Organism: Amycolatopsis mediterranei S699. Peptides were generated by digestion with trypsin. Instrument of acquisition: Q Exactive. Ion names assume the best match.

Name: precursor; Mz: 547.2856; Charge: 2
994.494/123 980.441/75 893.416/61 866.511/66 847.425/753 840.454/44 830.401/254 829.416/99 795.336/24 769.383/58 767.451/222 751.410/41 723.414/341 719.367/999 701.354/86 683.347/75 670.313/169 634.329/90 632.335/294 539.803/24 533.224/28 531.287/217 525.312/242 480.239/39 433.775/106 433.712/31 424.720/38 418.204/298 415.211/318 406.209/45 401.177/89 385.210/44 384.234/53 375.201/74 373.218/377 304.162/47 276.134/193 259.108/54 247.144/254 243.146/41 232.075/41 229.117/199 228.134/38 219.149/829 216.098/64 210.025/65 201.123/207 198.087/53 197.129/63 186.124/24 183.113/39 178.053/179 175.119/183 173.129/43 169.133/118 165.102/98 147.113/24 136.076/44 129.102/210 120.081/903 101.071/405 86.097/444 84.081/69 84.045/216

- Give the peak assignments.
  y2 = 304.162, y3 = 418.204, y4 = 531.287, y5 = 632.335, y6 = 719.367, y7 = 847.425, y8 = 994.494, b2 = 247.144, b3 = 375.201, y3-17 = 401.177, y6-18 = 701.354, y7-18 = 829.416, y7-17 = 830.401, y7-18(2+) = 415.211, a2 = 219.149, internal-QS-18 = 198.087, internal-QS = 216.098, internal-IN = 228.134, internal-FQ = 276.134, internal-INR = 384.234, E-18 immonium = 84.045, L/I immonium = 86.097, Q immonium = 101.071, F immonium = 120.081

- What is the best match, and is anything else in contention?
  VFQSTINRE
P(correct): 99%

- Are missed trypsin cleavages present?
  1 skipped, after R8.

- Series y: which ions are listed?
  y2, y3, y4, y5, y6, y7 and y8.

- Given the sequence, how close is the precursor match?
  That is an error of +0.3 ppm, since the calculated m/z is 547.2855.

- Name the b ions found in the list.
  b2 and b3.